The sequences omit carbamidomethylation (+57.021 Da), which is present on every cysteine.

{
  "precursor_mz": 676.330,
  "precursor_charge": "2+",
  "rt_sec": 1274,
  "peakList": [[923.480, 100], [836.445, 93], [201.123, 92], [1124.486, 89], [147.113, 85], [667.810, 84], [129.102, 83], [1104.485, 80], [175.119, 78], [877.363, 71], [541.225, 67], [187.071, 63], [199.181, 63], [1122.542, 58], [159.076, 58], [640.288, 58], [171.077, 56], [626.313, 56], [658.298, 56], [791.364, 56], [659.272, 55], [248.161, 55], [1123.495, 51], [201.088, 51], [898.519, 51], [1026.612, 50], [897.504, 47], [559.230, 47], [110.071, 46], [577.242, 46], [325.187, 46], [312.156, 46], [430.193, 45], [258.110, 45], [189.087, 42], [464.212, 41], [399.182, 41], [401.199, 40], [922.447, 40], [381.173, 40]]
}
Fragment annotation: 147.113 is y1 +K; 248.161 is y2 +T; 626.313 is y5 +E(+21.98)LN; 836.445 is y7 +PI; 923.480 is y8 +S; 187.071 is b2 +GE; 877.363 is b8; 1104.485 is b10 +LN; 129.102 is y1-H2O; 159.076 is a2; 667.810 is precursor-NH3²⁺
Best match: GENQSPIELNTK + a sodium ion in place of a proton (+21.982 Da) (site open) 0.90
Precursor neutral mass: 1350.645 Da

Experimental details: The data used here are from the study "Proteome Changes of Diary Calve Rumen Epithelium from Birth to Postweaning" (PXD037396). Sample source (organism): Bos taurus. Conditions of this sample: strain: Holstein; material: rumen epithelium. Cleaved with trypsin. Acquisition details: instrument Q Exactive HF, fragmentation HCD.